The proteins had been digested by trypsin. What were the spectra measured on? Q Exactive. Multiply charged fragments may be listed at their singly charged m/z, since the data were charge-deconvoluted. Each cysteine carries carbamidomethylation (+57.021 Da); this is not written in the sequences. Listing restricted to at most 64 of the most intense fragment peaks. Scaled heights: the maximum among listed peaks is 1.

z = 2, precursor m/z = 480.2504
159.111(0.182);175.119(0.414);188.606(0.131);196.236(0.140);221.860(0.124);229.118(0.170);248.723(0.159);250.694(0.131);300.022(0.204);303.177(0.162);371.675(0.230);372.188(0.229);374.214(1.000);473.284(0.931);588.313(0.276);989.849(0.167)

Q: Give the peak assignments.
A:
  175.12 y1+
  303.18 y2+
  374.21 y3+
  473.28 y4+
  588.31 y5+
  372.19 b3+
  229.12 int. LD

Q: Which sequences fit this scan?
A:
  [Gln->pyro-Glu]-QFLDVAQR, probability 99%

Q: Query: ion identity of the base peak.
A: The m/z 374.214 peak is y3+, meaning the last 3 residues (AQR), charge 1+.